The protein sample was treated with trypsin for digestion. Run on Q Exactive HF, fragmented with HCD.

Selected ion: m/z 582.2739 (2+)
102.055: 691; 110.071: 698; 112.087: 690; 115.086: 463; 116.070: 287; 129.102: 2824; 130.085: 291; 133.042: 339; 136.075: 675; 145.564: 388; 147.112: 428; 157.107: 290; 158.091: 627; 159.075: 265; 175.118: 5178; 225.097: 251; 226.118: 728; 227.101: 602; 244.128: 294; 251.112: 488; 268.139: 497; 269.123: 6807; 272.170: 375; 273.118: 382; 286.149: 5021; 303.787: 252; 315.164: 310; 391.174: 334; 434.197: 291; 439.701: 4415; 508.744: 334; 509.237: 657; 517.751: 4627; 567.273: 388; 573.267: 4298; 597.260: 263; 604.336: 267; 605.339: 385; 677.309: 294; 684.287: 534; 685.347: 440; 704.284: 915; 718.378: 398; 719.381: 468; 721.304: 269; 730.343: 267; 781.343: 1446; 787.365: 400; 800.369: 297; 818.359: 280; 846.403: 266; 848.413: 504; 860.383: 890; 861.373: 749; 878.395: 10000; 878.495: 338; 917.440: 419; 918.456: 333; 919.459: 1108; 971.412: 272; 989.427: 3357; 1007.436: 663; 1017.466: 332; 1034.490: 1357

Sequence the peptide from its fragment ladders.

A neutral mass of 1162.533 Da follows from the precursor at m/z 582.2739 with charge 2+.

Here is the y series, read from the C-terminus and starting from water plus a proton (19.018):
y1 175.118: +156.100 = R
y? 434.197: +259.079 = a stretch of undetermined residues
y? 597.260: +163.063 = Y
y? 684.287: +87.027 = S
y? 781.343: +97.056 = P
y? 878.395: +97.052 = P
y? 1034.490: +156.095 = R
From the final y ion to the full peptide (MH+): 129.05 = E

b series, N-terminal end first, starting from the mass of a proton (1.007):
b2 286.149: +285.142 = possibly E + R, or V + W (order not shown)
b? 730.343: +444.194 = a stretch of undetermined residues
b? 787.365: +57.022 = G
b? 989.427: +202.062 = possibly A + M, or D + S (order not shown)
Final b -> MH+ less water: 156.10 = R

Partial sequence: ERPPSYG<gap 202.062>R.

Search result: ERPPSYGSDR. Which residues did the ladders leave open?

- SD: calculated 202.059, observed 202.062
Whole peptide: calculated 1162.537 Da, measured 1162.533.

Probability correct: 0.99
Ions assigned: y8 = 878.395 | b2-NH3 = 269.123 | y1 = 175.118 | b2 = 286.149 | y9^2+ = 517.751 | y8^2+ = 439.701 | prec-H2O^2+ = 573.267 | b9 = 989.427 | y7 = 781.343 | y9 = 1034.490 | y8-H2O = 860.383 | y8-NH3 = 861.373 | a1 = 102.055 | imm(R-NH3) = 112.087 | imm(Y) = 136.075 | y9-NH3^2+ = 509.237 | y1-NH3 = 158.091 | y6 = 684.287 | b2-H2O = 268.139 | b7 = 787.365 | y2-NH3 = 273.118 | y9-H2O^2+ = 508.744 | y7^2+ = 391.174 | y9-NH3 = 1017.466 | y4 = 434.197 | y1-H2O = 157.107 | b9-H2O = 971.412 | b6 = 730.343 | y5 = 597.260